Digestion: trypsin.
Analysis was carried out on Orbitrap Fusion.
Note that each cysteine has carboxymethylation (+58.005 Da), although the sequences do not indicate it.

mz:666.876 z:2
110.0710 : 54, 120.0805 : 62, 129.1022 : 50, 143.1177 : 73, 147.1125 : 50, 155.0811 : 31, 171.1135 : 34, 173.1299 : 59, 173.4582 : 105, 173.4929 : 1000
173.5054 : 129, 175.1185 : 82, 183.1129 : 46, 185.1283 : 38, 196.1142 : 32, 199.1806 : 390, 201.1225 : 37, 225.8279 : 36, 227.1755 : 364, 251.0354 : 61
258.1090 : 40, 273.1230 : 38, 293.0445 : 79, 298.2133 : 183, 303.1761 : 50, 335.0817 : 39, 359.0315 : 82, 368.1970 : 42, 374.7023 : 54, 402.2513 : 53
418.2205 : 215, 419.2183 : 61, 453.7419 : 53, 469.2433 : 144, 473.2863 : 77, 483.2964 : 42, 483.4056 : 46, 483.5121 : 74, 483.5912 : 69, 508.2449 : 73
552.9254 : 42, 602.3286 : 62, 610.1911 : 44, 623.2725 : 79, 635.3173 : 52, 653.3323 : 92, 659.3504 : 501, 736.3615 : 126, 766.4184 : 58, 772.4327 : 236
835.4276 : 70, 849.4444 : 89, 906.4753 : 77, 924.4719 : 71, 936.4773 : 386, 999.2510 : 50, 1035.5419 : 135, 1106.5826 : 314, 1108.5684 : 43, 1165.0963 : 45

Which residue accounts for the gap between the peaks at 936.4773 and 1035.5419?
Taking the difference yields 99.0646, in agreement with valine (V), residue mass 99.0684.

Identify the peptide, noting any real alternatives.
LLAVSLLDCTVK 99%

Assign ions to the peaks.
129.1022 y1-H2O; 147.1125 y1; 199.1806 a2; 227.1755 b2; 298.2133 b3; 508.2449 y4; 623.2725 y5; 736.3615 y6; 849.4444 y7; 936.4773 y8; 1035.5419 y9; 1106.5826 y10

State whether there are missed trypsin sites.
It has none.